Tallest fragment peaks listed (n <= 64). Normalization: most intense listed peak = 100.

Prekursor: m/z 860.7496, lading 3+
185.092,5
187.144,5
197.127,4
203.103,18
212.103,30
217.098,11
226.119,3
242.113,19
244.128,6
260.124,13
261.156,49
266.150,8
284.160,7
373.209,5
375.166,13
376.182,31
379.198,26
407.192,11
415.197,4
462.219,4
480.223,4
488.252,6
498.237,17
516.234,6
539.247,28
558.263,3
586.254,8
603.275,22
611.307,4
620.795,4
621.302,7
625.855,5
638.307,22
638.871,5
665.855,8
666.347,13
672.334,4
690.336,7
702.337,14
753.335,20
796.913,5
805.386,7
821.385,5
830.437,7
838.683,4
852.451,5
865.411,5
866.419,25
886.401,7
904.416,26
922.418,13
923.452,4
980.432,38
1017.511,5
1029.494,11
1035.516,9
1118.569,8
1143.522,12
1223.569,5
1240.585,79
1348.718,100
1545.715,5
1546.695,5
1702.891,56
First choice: TTGFPSVMTIFSAPNYLDVYN[+0.9840]NK - 98%
Modified residues: deamidation on N21; Calculated mass: 2579.2254 Da; Precursor error: +0.6 ppm; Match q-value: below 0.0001; From protein: Serine/threonine-protein phosphatase (SMACR_02648, A0A8S9A841); Location: 334-356; Organism: Sordaria macrospora; Observed mass: 2579.227 Da; Order not shown by the fragments: P5-V7, F11-A13, N22-K23
Fragment assignments:
185.092,5 = b2-H2O
187.144,5 = ?
197.127,4 = ?
203.103,18 = b2
212.103,30 = PN internal
217.098,11 = ?
226.119,3 = ?
242.113,19 = b3-H2O
244.128,6 = y2-NH3
260.124,13 = b3
261.156,49 = y2
266.150,8 = PSV-H2O internal
284.160,7 = PSV internal
373.209,5 = ?
375.166,13 = PNY internal
376.182,31 = y3
379.198,26 = a4
407.192,11 = b4
415.197,4 = PSVM internal
462.219,4 = ?
480.223,4 = ?
488.252,6 = PNYL internal
498.237,17 = ?
516.234,6 = ?
539.247,28 = y4
558.263,3 = ?
586.254,8 = ?
603.275,22 = PNYLD internal
611.307,4 = ?
620.795,4 = y10++
621.302,7 = ?
625.855,5 = ?
638.307,22 = y5
638.871,5 = ?
665.855,8 = ?
666.347,13 = ?
672.334,4 = b7-H2O
690.336,7 = b7
702.337,14 = ?
753.335,20 = y6
796.913,5 = ?
805.386,7 = ?
821.385,5 = b8
830.437,7 = ?
838.683,4 = ?
852.451,5 = ?
865.411,5 = ?
866.419,25 = y7
886.401,7 = ?
904.416,26 = b9-H2O
922.418,13 = b9
923.452,4 = ?
980.432,38 = ?
1017.511,5 = b10-H2O
1029.494,11 = y8
1035.516,9 = b10
1118.569,8 = ?
1143.522,12 = y9
1223.569,5 = y10-NH3
1240.585,79 = y10
1348.718,100 = ?
1545.715,5 = y13
1546.695,5 = ?
1702.891,56 = ?

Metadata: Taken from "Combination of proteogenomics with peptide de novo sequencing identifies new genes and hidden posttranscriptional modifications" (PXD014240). Sample from Sordaria macrospora. Conditions of this sample: strain: R19027 (wild type); genotype: wild type; genome: PRJNA391581; material: mycelium; time: 7 days; medium: BMM liquid medium; method: trypsin digestion, pH 8. The proteins had been digested by trypsin.